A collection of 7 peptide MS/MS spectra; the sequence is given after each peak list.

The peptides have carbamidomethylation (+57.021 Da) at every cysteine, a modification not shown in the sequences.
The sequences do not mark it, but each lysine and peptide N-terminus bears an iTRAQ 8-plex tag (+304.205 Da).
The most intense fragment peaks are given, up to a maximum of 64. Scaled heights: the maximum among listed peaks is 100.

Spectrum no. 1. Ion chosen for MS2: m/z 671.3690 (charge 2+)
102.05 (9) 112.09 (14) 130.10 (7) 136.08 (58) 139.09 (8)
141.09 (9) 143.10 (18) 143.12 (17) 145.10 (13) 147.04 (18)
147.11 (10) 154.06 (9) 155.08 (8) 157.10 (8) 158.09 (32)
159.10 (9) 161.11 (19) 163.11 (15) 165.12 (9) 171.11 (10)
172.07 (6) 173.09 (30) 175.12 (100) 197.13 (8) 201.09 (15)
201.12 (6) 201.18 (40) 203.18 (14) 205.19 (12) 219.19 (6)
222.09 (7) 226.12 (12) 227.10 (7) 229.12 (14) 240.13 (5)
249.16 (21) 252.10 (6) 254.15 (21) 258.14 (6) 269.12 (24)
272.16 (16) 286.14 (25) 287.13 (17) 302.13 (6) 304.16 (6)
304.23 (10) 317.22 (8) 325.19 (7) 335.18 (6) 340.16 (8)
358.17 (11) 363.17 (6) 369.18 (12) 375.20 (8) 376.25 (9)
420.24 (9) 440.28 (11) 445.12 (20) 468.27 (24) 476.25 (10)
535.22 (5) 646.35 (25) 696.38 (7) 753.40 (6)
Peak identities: 175.12: y1 +R, 304.16: y2 +E, 375.20: y3 +A, 476.25: y4 +T, 646.35: y6 +GL, 468.27: b1 +Y, 696.38: b3 +LD, 753.40: b4 +G, 158.09: y1-NH3, 287.13: y2-NH3, 358.17: y3-NH3, 440.28: a1, 254.15: int. GLT-H2O, 272.16: int. GLT, 286.14: int. LDG, 302.13: int. TAE, 102.05: Imm-E, 112.09: Imm-R-NH3, 136.08: Imm-Y
Peptide: YLDGLTAER
Match confidence: very high
Other candidates: none close
Modifications: only the fixed ones; Formula: C52[13C]7H96N15[15N]O19; Calculated mass: 1340.7243 Da; Precursor mass error: -0.6 ppm; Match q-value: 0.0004

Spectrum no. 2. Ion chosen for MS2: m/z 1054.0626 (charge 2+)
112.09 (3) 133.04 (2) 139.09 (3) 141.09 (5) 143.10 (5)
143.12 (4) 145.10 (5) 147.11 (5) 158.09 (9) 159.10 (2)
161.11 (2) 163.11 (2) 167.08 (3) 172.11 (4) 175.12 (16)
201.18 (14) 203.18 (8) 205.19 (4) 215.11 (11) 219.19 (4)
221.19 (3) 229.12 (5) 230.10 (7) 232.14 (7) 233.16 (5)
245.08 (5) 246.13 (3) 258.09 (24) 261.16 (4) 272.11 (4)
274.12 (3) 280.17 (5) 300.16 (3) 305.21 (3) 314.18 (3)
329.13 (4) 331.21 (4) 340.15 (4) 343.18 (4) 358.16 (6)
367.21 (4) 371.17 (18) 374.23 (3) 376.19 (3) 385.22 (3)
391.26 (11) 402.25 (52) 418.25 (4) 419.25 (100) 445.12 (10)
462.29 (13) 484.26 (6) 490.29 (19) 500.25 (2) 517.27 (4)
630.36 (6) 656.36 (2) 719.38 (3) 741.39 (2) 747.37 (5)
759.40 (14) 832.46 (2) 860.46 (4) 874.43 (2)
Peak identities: 175.12: y1 +R, 232.14: y2 +G, 331.21: y3 +V, 402.25: y4 +A, 517.27: y5 +D, 630.36: y6 +I, 759.40: y7 +E, 874.43: y8 +D, 419.25: b1 +N, 490.29: b2 +A, 747.37: b4 +PC, 860.46: b5 +I, 158.09: y1-NH3, 215.11: y2-NH3, 314.18: y3-NH3, 385.22: y4-NH3, 500.25: y5-NH3, 741.39: y7-H2O, 391.26: a1, 462.29: a2, 719.38: a4, 832.46: a5, 229.12: int. ID, 230.10: int. PC-CO, 233.16: int. LF-CO, 245.08: int. DE, 246.13: int. CI-CO, 258.09: int. PC, 261.16: int. LF, 274.12: int. CI, 300.16: int. IDA, 329.13: int. APC, 340.15: int. IDE-H2O, 358.16: int. IDE, 371.17: int. PCI, 376.19: int. FID, 484.26: int. PCIL, 112.09: Imm-R-NH3, 133.04: Imm-C(cam), 305.21: tag ion
Peptide: NAPCILFIDEIDAVGR
Match confidence: very high
Other candidates: none close
Modifications: only the fixed ones; Formula: C86[13C]7H151N24[15N]O28S; Calculated mass: 2106.1086 Da; Precursor mass error: +1.0 ppm; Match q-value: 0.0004

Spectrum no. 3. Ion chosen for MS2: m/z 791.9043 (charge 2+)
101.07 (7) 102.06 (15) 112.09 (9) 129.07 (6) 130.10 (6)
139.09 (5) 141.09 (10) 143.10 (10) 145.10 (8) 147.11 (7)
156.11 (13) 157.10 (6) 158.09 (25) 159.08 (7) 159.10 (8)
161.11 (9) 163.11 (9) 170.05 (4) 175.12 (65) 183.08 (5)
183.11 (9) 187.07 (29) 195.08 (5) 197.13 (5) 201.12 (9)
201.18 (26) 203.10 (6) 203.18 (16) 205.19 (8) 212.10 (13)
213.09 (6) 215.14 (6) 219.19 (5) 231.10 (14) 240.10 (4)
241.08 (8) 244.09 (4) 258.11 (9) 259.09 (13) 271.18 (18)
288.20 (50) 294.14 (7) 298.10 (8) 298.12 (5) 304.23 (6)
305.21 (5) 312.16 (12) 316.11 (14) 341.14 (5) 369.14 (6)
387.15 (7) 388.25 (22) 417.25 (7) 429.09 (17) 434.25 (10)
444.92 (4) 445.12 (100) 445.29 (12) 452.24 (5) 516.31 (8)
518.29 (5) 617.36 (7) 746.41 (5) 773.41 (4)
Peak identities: 175.12: y1 +R, 288.20: y2 +L, 417.25: y3 +E, 518.29: y4 +T, 617.36: y5 +V, 746.41: y6 +E, 452.24: b1 +M[Oxidation], 158.09: y1-NH3, 271.18: y2-NH3, 516.31: b2-CH4SO, 773.41: b5-CH4SO, 240.10: int. AGE-H2O, 258.11: int. AGE, 298.10: int. GEE-H2O, 316.11: int. GEE, 387.15: int. AGEE, 101.07: Imm-Q, 102.06: Imm-E, 112.09: Imm-R-NH3, 305.21: tag ion
Peptide: M[Oxidation]QAGEEVTELR
Match confidence: very high
Other candidates: none close
Modifications: oxidation on M1; Formula: C58[13C]7H111N18[15N]O24S; Calculated mass: 1581.7975 Da; Precursor mass error: -2.2 ppm; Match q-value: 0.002

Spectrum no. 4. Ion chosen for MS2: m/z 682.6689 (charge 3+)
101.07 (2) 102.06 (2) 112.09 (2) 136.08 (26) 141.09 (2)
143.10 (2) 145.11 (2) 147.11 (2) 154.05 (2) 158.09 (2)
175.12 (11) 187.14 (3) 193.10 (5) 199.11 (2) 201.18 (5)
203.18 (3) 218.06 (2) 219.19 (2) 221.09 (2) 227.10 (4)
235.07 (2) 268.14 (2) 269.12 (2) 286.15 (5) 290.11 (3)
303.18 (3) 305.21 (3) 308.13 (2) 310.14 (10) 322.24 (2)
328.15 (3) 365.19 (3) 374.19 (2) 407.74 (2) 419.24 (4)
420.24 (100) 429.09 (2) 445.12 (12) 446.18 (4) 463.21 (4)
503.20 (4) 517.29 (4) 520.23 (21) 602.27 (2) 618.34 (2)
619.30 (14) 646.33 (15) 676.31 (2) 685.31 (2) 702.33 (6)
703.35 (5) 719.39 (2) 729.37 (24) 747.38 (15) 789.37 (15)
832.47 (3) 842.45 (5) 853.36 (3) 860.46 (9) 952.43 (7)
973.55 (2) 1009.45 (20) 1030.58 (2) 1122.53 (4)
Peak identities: 175.12: y1 +R, 303.18: y2 +Q, 463.21: y3 +C, 520.23: y4 +G, 619.30: y5 +V, 853.36: y7 +SM[Oxidation], 420.24: b1 +D, 517.29: b2 +P, 646.33: b3 +E, 747.38: b4 +T, 860.46: b5 +L, 973.55: b6 +L, 1030.58: b7 +G, 158.09: y1-NH3, 286.15: y2-NH3, 446.18: y3-NH3, 503.20: y4-NH3, 602.27: y5-NH3, 702.33: y6-CH4SO, 789.37: y7-CH4SO, 952.43: y8-CH4SO, 1009.45: y9-CH4SO, 1122.53: y10-CH4SO, 729.37: b4-H2O, 842.45: b5-H2O, 618.34: a3, 719.39: a4, 832.47: a5, 193.10: int. GY-CO, 199.11: int. PE-CO, 218.06: int. GC, 221.09: int. GY, 227.10: int. PE, 235.07: int. SM[Oxidation], 290.11: int. GYS-H2O, 308.13: int. GYS, 310.14: int. PET-H2O, 328.15: int. PET, 101.07: Imm-Q, 102.06: Imm-E, 112.09: Imm-R-NH3, 136.08: Imm-Y, 305.21: tag ion, 703.35: y6-CH4SO M+1
Peptide: DPETLLGYSM[Oxidation]VGCQR
Match confidence: very high
Other candidates: none close
Modifications: oxidation on M10; Formula: C79[13C]7H140N23[15N]O29S2; Calculated mass: 2044.9865 Da; Precursor mass error: -0.8 ppm; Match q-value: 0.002

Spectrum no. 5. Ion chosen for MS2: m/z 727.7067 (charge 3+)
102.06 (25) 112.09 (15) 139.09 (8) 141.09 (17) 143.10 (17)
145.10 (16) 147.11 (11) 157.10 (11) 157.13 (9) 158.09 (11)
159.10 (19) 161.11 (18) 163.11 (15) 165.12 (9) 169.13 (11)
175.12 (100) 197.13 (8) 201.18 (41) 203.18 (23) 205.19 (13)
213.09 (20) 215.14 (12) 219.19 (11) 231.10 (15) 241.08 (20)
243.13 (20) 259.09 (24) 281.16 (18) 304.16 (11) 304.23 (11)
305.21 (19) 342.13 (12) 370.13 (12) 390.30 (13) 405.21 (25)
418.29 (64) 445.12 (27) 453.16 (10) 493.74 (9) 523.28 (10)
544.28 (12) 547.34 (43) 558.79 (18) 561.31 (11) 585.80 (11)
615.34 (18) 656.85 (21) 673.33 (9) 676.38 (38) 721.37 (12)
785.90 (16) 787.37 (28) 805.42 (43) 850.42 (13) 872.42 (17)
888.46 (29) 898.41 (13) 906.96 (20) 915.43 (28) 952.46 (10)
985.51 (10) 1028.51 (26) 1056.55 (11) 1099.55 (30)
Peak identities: 175.12: y1 +R, 304.16: y2 +E, 405.21: y3 +T, 561.31: y4 +R, 281.16: y4²⁺, 523.28: y8²⁺, 558.79: y9²⁺ +A, 615.34: y10²⁺ +L, 418.29: b1 +I, 547.34: b2 +E, 676.38: b3 +E, 805.42: b4 +E, 952.46: b5 +M[Oxidation], 158.09: y1-NH3, 544.28: y4-NH3, 673.33: y5-NH3, 787.37: y6-NH3, 915.43: y7-NH3, 1028.51: y8-NH3, 1099.55: y9-NH3, 888.46: b5-CH4SO, 390.30: a1, 213.09: int. TE-H2O, 231.10: int. TE, 241.08: int. EE-H2O, 259.09: int. EE, 102.06: Imm-E, 112.09: Imm-R-NH3, 305.21: tag ion
Peptide: IEEEM[Oxidation]LALQNERTER
Match confidence: very high
Other candidates: none close
Modifications: oxidation on M5; Formula: C83[13C]7H153N26[15N]O33S; Calculated mass: 2180.1050 Da; Precursor mass error: -3.1 ppm; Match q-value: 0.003

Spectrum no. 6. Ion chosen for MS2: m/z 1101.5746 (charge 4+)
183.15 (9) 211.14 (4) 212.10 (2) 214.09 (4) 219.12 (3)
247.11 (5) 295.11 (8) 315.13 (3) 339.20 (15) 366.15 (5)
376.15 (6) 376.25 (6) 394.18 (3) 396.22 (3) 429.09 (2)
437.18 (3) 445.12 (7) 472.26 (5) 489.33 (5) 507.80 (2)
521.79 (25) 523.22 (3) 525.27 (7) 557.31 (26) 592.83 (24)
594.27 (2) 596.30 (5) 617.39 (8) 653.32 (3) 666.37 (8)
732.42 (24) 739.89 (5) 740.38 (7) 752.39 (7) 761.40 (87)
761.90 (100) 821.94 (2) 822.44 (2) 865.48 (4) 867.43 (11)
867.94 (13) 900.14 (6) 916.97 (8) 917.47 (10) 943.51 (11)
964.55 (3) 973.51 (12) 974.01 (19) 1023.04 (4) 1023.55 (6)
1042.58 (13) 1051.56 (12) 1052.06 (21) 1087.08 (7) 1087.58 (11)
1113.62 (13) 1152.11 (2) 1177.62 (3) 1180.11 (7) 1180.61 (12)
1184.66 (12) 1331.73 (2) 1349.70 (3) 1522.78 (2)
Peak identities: 761.40: y13²⁺, 867.43: y15²⁺ +PD, 916.97: y16²⁺ +V, 973.51: y17²⁺ +I, 1023.04: y18²⁺ +V, 1051.56: y19²⁺ +G, 1087.08: y20²⁺ +A, 1180.11: y22²⁺ +GE, 376.25: b1 +A, 489.33: b2 +L, 617.39: b3 +Q, 732.42: b4 +D, 943.51: b6 +PN, 1042.58: b7 +V, 1113.62: b8 +A, 1184.66: b9 +A, 1331.73: b10 +F, 1349.70: y11-H2O, 752.39: y13-H2O²⁺, 315.13: int. QGE, 339.20: int. PIQ, 366.15: int. AFM[Oxidation], 376.15: int. M[Oxidation]VE, 394.18: int. FM[Oxidation]V, 396.22: int. PIQG, 437.18: int. AAFM[Oxidation], 523.22: int. FM[Oxidation]VE, 525.27: int. PIQGE, 596.30: int. PIQGEA, 761.90: y13²⁺ M+1, 867.94: y15²⁺ M+1, 917.47: y16²⁺ M+1, 974.01: y17²⁺ M+1, 1023.55: y18²⁺ M+1, 1052.06: y19²⁺ M+1, 1087.58: y20²⁺ M+1, 1180.61: y22²⁺ M+1
Peptide: ALQDPNVAAFM[Oxidation]VEPIQGEAGVIVPDPGYLTGVRELCTR
Match confidence: high
Other candidates: none close
Modifications: oxidation on M11; Formula: C187[13C]7H312N51[15N]O60S2; Calculated mass: 4402.2608 Da; Precursor mass error: +1.9 ppm; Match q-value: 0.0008

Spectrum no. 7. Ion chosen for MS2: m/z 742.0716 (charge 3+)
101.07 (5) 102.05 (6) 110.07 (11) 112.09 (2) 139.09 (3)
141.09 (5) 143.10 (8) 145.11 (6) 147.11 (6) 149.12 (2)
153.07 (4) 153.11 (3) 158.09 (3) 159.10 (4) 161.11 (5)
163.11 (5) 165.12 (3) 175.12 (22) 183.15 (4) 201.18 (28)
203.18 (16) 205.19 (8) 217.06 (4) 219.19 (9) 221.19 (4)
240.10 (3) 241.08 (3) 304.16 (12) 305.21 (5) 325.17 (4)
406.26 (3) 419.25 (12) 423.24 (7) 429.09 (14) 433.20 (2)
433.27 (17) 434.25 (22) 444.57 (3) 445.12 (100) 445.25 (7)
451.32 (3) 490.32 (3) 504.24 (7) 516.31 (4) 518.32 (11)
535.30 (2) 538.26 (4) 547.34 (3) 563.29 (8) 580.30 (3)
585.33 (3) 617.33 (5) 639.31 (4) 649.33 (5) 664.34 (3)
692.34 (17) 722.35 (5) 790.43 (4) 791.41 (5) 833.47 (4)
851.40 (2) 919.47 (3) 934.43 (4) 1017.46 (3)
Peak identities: 175.12: y1 +R, 304.16: y2 +E, 433.20: y3 +E, 504.24: y4 +A, 617.33: y5 +L, 434.25: b1 +E, 563.29: b2 +E, 692.34: b3 +E, 791.41: b4 +V, 919.47: b5 +Q, 158.09: y1-NH3, 516.31: y6-H2O²⁺, 406.26: a1, 535.30: a2, 664.34: a3, 101.07: Imm-Q, 102.05: Imm-E, 112.09: Imm-R-NH3, 305.21: tag ion
Peptide: EEEVQQQKLAEER
Match confidence: very high
Other candidates: none close
Modifications: only the fixed ones; Formula: C80[13C]14H158N26[15N]2O33; Calculated mass: 2223.1956 Da; Precursor mass error: -1.2 ppm; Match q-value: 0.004

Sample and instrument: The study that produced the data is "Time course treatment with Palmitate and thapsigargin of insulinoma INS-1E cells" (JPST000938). This sample is of Rattus rattus origin. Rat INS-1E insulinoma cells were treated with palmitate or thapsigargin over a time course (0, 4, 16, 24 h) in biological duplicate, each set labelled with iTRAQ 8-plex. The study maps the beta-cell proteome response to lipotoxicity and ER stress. Protease: trypsin. Mass spectrometer LTQ Orbitrap Velos, fragmentation HCD.